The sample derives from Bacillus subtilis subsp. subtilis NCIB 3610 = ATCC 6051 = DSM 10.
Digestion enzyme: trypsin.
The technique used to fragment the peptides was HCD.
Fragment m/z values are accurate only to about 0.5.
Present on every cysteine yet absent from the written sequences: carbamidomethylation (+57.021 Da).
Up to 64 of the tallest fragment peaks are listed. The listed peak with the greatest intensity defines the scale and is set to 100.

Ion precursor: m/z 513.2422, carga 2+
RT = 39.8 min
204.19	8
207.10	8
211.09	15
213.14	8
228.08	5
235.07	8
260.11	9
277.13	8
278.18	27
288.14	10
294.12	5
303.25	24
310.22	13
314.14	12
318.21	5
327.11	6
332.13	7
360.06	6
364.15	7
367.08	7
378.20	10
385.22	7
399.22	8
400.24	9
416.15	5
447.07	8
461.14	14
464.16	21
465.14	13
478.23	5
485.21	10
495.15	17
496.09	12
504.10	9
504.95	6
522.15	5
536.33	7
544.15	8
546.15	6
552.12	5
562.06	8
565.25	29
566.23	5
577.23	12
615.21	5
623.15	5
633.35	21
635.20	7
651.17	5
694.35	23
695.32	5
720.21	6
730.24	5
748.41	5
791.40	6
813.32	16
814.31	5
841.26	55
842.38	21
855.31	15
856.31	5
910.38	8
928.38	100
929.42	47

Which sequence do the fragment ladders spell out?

Taking the precursor at m/z 513.2422 with its charge of 2+, we get a neutral mass of 1024.470 Da.

y ions: C-terminus first, starting mass water plus a proton (19.018):
y2 278.18: +259.16 = possibly C(+57.02) + V, or K/Q + M (order not shown)
y3 464.16: +185.98 = W
y4 565.25: +101.09 = T
y5 694.35: +129.10 = E
y6 841.26: +146.91 = F
y7 928.38: +87.12 = S
What remains between the final y ion and the whole peptide (MH+)? 97.10 = P

b ions in order from the N-terminus, measured from a proton (1.007):
b(n) 332.13: +331.12 = residues not identified by this step
b(n) 461.14: +129.01 = E
b(n) 562.06: +100.92 = T
b(n) 748.41: +186.35 = W
Mass difference, last b ion to MH+ minus H2O: 259.06 = possibly C(+57.02) + V, or K/Q + M (order not shown)

So far the sequence reads PSFETW[259.16], with masses in place of the unread parts.

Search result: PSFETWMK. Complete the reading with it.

- MK: calculated 259.135, observed 259.16
Peptide mass: 1024.469 Da (calculated).

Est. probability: 99%
Interpreted peaks: 928.38 = y7+, 841.26 = y6+, 929.42 = y7+ 13C, 565.25 = y4+, 278.18 = y2+, 694.35 = y5+, 464.16 = y3+, 842.38 = y6+ 13C, 461.14 = b4+, 314.14 = b3-H2O+, 260.11 = y2-H2O+, 504.10 = precursor-H2O++, 910.38 = y7-H2O+, 544.15 = b5-H2O+, 562.06 = b5+, 332.13 = b3+, 566.23 = y4+ 13C, 748.41 = b6+, 695.32 = y5+ 13C, 730.24 = b6-H2O+